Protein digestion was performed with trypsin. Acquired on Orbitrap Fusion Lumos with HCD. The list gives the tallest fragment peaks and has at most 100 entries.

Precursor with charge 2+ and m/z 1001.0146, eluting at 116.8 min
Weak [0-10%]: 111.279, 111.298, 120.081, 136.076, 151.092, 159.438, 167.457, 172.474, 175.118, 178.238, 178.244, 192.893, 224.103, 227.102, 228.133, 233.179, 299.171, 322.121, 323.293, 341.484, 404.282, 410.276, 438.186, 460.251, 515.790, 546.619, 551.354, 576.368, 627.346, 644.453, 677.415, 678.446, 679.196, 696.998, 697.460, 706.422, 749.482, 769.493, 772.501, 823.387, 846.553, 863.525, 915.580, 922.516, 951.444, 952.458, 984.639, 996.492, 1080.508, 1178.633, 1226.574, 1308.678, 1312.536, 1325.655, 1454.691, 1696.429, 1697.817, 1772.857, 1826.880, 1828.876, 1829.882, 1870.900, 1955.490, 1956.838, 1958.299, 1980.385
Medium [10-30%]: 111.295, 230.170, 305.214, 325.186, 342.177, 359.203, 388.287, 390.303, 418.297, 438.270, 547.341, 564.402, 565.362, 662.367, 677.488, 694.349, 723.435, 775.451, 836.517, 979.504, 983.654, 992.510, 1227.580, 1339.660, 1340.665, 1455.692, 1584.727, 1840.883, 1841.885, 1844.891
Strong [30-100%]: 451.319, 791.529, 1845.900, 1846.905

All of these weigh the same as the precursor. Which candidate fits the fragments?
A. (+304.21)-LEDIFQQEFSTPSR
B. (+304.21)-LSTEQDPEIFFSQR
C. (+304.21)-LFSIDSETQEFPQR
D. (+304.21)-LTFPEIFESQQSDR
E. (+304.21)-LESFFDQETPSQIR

Selected: A, (+304.21)-LEDIFQQEFSTPSR. Number of matched b and y ions: 15 for A, 3 for B, 4 for C, 3 for D and 5 for E.

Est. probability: 99%
Fragment matches: [(120.081, "immonium F"), (175.118, "y1"), (305.214, "intact tag"), (342.177, "y3-NH3"), (359.203, "y3"), (390.303, "a1"), (418.297, "b1"), (460.251, "y4"), (547.341, "b2"), (662.367, "b3"), (694.349, "y6"), (775.451, "b4"), (823.387, "y7"), (922.516, "b5"), (951.444, "y8"), (992.510, "precursor-NH3++"), (1178.633, "b7"), (1226.574, "y10"), (1339.660, "y11"), (1454.691, "y12"), (1455.692, "y12 isotope")]